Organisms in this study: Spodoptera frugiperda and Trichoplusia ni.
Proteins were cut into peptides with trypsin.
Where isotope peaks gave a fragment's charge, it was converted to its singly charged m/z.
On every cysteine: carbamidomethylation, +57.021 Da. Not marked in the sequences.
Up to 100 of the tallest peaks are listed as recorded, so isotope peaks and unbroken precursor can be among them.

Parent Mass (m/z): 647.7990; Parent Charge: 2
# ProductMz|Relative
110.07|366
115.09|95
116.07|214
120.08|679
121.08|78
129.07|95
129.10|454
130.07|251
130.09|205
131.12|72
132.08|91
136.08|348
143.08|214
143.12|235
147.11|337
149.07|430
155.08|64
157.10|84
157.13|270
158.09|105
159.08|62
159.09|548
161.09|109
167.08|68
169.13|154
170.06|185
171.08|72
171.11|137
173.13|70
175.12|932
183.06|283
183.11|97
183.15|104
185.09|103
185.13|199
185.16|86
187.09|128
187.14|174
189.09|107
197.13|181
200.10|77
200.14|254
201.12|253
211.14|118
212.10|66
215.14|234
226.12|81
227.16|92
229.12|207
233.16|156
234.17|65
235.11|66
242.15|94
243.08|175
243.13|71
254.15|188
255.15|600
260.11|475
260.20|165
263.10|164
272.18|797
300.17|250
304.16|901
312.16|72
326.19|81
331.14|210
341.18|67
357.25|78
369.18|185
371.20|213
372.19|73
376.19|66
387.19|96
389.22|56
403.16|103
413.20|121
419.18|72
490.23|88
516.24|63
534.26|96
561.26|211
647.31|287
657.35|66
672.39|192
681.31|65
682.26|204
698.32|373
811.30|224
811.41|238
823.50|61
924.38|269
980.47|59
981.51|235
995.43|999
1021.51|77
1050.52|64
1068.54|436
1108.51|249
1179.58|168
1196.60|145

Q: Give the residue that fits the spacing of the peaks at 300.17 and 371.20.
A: Gap of 71.03 observed, consistent with residue mass 71.04 for alanine (A).

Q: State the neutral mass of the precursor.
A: 1293.583 Da, from (m/z − 1.00728) × 2.

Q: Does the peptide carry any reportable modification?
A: Modifications to report: none.

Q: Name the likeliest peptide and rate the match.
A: WLAIECMTDR 0.99

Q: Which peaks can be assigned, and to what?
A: y1 = 175.12; y5 = 682.26; y6 = 811.30; y7 = 924.38; y8 = 995.43; y9 = 1108.51; b2 = 300.17; b3 = 371.20; y1-NH3 = 158.09; a2 = 272.18; W immonium = 159.09